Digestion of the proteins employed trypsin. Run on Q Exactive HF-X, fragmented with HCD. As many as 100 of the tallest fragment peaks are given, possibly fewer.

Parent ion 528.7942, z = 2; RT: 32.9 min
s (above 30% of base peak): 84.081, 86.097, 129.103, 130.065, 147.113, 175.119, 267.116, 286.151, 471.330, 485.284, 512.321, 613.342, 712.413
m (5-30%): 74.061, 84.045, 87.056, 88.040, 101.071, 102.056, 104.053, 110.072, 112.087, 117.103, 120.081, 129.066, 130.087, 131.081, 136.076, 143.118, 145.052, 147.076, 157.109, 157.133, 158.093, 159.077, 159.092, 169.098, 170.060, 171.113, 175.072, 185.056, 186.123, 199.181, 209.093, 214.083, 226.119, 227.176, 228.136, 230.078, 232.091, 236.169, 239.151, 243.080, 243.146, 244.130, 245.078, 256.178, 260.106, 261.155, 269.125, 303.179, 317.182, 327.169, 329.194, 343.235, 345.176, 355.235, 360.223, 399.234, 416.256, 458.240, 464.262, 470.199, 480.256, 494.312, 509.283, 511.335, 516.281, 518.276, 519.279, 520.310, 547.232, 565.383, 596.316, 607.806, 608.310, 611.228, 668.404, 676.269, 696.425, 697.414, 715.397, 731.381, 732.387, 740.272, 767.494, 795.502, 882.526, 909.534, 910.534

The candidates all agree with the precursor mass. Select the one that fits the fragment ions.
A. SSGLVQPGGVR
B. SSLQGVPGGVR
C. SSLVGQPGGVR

A fits best.

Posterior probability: 99%
Interpreted peaks: 175.119 [y1], 485.284 [y5], 243.146 [y5^2], 613.342 [y6], 712.413 [y7], 882.526 [y9], 175.072 [b2], 232.091 [b3], 345.176 [b4], 157.109 [y1-H2O], 158.093 [y1-NH3], 596.316 [y6-NH3], 214.083 [b3-H2O], 327.169 [b4-H2O], 147.076 [a2], 317.182 [a4], 84.045 [immonium Q-NH3], 86.097 [immonium L/I], 101.071 [immonium Q], 112.087 [immonium R-NH3]
Probably mixed in: VRPVLMVNK [z=2] - 147.113 [y1], 256.178 [b2], 261.155 [y2], 360.223 [y3], 565.383 [b5], 696.425 [b6], 909.534 [b8]